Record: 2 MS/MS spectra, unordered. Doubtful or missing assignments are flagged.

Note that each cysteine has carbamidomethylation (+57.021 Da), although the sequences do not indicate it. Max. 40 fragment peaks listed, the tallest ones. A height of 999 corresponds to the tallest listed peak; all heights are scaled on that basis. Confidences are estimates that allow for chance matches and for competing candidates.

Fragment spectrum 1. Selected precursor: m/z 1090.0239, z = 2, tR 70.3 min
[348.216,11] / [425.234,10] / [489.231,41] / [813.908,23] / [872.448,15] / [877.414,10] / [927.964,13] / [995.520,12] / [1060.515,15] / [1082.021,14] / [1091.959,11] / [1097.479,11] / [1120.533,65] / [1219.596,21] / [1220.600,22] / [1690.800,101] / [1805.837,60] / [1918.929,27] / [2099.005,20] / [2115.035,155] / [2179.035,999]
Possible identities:
* M(ox)LLDPMGGIVM(diox)TNDGNAILR | 25%
* M(ox)LLDPM(diox)GGIVMTNDGNAILR | 10%
* none of these | 65%
Ions assigned (best match): {"872.448": "y8", "1690.800": "y16", "1805.837": "y17", "1918.929": "y18", "489.231": "b4", "425.234": "b4-CH4SO", "2179.035": "parent"}

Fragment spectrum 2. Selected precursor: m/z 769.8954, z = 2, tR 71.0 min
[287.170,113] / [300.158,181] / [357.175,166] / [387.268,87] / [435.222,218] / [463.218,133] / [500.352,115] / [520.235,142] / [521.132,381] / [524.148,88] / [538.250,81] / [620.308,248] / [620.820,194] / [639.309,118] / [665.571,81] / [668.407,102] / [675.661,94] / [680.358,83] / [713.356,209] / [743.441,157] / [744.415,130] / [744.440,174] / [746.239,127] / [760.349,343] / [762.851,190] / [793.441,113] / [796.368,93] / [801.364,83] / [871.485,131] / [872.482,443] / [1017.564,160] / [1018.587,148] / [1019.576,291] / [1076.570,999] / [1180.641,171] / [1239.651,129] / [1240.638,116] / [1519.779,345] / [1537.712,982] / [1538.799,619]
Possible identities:
* LGEYGFQ(deam)NELIVR | 80%
* LGEYGFQN(deam)ELIVR | 20%
Ions assigned (best match): {"387.268": "y3", "500.352": "y4", "743.441": "y6", "872.482": "y7", "1076.570": "y9", "1239.651": "y10", "713.356": "y12++", "300.158": "b3", "463.218": "b4", "520.235": "b5", "435.222": "a4", "357.175": "int NEL"}

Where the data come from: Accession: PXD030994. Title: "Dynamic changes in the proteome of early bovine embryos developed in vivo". The analysed material came from Bos taurus. The study follows proteome changes across preimplantation development of bovine embryos produced in vivo in superovulated, inseminated donor cows. Pools of embryos at successive stages (8-12 cell, morula, compact morula, blastocyst in these runs) were compared by label-free spectral counting, with pairwise comparisons between consecutive stages. Protein cleavage by trypsin. Spectra were acquired on timsTOF Pro.